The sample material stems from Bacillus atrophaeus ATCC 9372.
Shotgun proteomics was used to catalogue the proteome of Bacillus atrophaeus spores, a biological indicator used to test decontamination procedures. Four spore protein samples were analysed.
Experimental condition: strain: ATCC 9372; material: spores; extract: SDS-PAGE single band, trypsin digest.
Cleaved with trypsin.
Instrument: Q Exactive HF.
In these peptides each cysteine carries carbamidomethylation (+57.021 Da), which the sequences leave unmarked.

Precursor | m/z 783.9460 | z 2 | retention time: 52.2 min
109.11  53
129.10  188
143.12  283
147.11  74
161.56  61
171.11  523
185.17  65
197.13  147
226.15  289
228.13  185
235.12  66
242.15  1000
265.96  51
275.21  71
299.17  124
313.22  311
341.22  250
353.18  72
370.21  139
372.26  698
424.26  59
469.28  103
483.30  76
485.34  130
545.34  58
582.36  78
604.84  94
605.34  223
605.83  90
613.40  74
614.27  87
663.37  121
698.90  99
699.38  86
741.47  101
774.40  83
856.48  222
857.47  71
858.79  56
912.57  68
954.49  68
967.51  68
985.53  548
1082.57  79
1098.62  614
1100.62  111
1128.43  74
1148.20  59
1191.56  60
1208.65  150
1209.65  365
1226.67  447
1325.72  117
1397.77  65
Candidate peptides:
* VAAVQIEDQQLPKK [0.99]
Mods: none; Theoretical neutral mass: 1565.8777 Da; Precursor error: -0.2 ppm; Explained intensity: 82%; Bonds covered: 12 of 13; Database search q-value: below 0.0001; From protein: Methylisocitrate lyase (BATR1942_10365, A0ABM5LYM6); Organism: Bacillus atrophaeus; Order not fixed by the main ion series: V1-A2
Ion assignments:
ion	m/z
y1 +K	147.11
y2 +K	275.21
y3 +P	372.26
y4 +L	485.34
y5 +Q	613.40
y6 +Q	741.47
y7 +D	856.48
y8 +E	985.53
y9 +I	1098.62
y10 +Q	1226.67
y11 +V	1325.72
y11^2	663.37
y12^2 +A	698.90
b2 +VA	171.11
b3 +A	242.15
b4 +V	341.22
b5 +Q	469.28
b6 +I	582.36
b9 +EDQ	954.49
y1-H2O	129.10
y8-H2O	967.51
y10-H2O	1208.65
y10-NH3	1209.65
y10-H2O^2	604.84
y10-NH3^2	605.34
a2	143.12
a4	313.22
internal-PK	226.15
internal-VQ	228.13
internal-AVQ	299.17
internal-QQL	370.21